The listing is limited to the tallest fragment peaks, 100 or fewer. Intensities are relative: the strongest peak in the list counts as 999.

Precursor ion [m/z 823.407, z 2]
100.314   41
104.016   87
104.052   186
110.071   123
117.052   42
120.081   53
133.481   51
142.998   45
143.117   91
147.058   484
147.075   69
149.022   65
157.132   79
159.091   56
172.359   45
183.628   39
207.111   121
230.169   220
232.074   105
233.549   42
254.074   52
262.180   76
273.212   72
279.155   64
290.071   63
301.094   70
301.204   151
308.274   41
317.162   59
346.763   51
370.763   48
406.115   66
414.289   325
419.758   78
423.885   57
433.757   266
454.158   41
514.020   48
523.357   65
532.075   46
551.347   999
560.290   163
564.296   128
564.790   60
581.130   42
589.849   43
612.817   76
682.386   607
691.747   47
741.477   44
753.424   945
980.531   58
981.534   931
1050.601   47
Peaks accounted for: {"147.075": "y2", "301.204": "b1", "414.289": "b2", "551.347": "b3", "682.386": "b4", "753.424": "b5", "433.757": "b6++", "981.534": "b7", "273.212": "a1", "523.357": "a3", "232.074": "int(C[Propionamide]G)", "104.052": "Imm-M", "110.071": "Imm-H", "230.169": "whole tag"}
Candidate sequences:
1. [TMT6plex]-AIHMALDC[Propionamide]C[Propionamide]GIAG (confidence 0.99)
Formula: C66[13C]4H117N18[15N]O20S3
Theoretical neutral mass: 1644.7989 Da
Backbone bonds with an ion: 8 of 12
Protein: CD9 antigen (Cd9, P40240)
Location: 143-155
Observed mass: 1644.799 Da
Cleavage: one end was not made by the enzyme
Order not fixed by the main ion series: C8-I11, A12-G13

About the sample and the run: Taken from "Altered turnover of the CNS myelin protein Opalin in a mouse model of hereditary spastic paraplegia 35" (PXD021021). The sample comes from Mus musculus. The sample: material: brain myelin; mixed conditions: wild type and FA2H knockout at 6, 13 and 17 months. Enzyme: trypsin. Spectra from LTQ Orbitrap Velos. The software merged each recognised isotope cluster into one peak at charge 1.